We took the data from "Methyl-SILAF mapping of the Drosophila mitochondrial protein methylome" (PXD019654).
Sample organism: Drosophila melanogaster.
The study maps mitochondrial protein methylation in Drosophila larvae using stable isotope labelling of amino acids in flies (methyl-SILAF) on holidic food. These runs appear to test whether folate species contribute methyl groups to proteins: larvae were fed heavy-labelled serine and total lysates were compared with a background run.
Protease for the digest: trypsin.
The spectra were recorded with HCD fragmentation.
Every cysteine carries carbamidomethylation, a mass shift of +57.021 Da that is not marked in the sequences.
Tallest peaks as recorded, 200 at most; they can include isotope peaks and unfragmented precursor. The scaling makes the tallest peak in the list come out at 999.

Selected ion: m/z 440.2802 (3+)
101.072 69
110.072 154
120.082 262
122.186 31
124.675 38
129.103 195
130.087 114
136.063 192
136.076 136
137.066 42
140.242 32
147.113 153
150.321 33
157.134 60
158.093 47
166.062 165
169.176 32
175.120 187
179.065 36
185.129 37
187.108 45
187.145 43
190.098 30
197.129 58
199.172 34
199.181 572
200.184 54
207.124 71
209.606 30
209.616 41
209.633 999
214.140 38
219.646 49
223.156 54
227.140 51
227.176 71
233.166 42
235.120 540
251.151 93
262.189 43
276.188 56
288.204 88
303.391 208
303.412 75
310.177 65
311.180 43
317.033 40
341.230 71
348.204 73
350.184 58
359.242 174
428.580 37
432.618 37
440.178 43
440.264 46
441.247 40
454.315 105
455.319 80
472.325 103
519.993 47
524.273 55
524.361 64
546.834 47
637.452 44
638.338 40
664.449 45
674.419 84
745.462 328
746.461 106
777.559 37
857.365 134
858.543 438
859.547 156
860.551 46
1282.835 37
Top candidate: LIPHLATTIALR (prob. 99%)
Elemental formula: C61H107N17O15
Monoisotopic mass: 1317.8133 Da
Mass error: +4.2 ppm
Matched intensity: 34%
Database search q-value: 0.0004
Taxon: Drosophila melanogaster
Neutral mass: 1317.819 Da
Matched peaks: y(1) at 175.120; y(2) at 288.204; y(3) at 359.242; y(4) at 472.325; y(6) at 674.419; y(7) at 745.462; y(8) at 858.543; y(10) 2+ at 546.834; b(2) at 227.176; y(1)-NH3 at 158.093; a(2) at 199.181; int IPH at 348.204; imm. H at 110.072; a(2) isotope at 200.184; y(7) isotope at 746.461; y(8) isotope at 859.547; y(8) 2nd isotope at 860.551
Further peaks fit a co-eluting peptide: ALRLPLQDVYK, charge 3, m/z 439.26; its peaks: y(1) at 147.113; b(2) at 185.129; y(2) at 310.177; b(3) at 341.230; b(4) at 454.315; y(4) at 524.273; b(6) at 664.449